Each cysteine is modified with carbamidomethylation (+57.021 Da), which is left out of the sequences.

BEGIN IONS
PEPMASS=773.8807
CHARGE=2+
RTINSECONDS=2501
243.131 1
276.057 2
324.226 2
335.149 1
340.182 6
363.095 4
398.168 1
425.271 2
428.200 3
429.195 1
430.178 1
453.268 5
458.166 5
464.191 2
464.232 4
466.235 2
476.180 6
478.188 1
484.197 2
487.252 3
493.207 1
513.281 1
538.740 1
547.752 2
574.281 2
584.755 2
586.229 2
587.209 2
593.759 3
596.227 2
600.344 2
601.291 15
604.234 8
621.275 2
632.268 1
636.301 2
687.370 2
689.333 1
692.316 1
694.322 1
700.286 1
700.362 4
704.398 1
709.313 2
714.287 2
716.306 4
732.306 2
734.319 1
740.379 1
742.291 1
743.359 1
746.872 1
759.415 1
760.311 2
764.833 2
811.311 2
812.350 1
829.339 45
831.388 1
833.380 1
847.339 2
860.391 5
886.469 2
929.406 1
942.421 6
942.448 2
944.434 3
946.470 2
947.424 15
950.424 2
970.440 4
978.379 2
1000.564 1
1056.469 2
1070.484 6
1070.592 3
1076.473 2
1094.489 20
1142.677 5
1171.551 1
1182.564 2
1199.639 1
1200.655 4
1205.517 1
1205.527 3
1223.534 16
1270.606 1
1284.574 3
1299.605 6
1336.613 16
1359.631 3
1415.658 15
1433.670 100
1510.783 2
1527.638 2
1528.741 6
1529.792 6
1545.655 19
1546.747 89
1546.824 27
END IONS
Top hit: IPLEFSCVHSETK
Certainty: firm
Other possibilities: none close
Molecular formula: C68H107N17O22S
Calculated monoisotopic mass: 1545.7497 Da
Identified fragments:
b3 324.226
b4 453.268
y4 464.232
int SCVH 484.197
int PLEF 487.252
y9-H2O^2+ 538.740
y9^2+ 547.752
b5 600.344
y5 601.291
b6 687.370
y6 700.362
int PLEFSC 734.319
y7 860.391
y8-H2O 929.406
b8 946.470
y8 947.424
y9-H2O 1076.473
y9 1094.489
y10-H2O 1205.527
y10 1223.534
b11 1299.605
y11 1336.613
y12-H2O 1415.658
y12 1433.670
p 1546.747
Likely also present: CDSLQIPHMECR (2+), giving y2 335.149, b3 363.095, y3 464.191, b4 476.180, b5 604.234, y6 829.339, y7 942.421, y8 1070.484, y10 1270.606

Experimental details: The study characterises the proteome of rainbow trout coelomic fluid and looks for proteins that explain why salmonid eggs stay viable after ovulation. Coelomic fluid from three salmonid species was compared with ovarian fluid from non-salmonid fishes. Rainbow trout coelomic fluid was also fractionated by gel filtration and anion exchange, and the fractions that preserved egg viability were analysed. Proteins were subjected to digestion with trypsin. Instrument: timsTOF Pro.